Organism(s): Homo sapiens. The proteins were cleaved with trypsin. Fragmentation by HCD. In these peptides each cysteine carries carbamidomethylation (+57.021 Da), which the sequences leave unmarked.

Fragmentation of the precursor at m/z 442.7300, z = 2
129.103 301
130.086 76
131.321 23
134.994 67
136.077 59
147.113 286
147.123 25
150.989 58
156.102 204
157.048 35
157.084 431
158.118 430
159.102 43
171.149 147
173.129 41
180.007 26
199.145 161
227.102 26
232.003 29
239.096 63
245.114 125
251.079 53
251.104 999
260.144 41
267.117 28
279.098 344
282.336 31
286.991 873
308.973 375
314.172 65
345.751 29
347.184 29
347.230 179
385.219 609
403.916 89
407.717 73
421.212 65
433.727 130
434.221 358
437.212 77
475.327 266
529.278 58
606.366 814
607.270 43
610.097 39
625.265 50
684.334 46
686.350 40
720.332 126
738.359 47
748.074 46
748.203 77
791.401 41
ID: DYMKSIK, 99%
Mods: none
Chemical formula: C39H65N9O12S
Theoretical neutral mass: 883.4473 Da
Precursor error: -2.1 ppm
Backbone bonds with an ion: 6 of 6
Measured neutral mass: 883.445 Da
Fragment matches:
147.113 → y1+
347.230 → y3+
475.327 → y4+
606.366 → y5+
385.219 → y6++
279.098 → b2+
625.265 → b5+
738.359 → b6+
129.103 → y1-H2O+
130.086 → y1-NH3+
251.104 → a2+
433.727 → prec-H2O++
434.221 → prec-NH3++
260.144 → int MK
136.077 → imm(Y)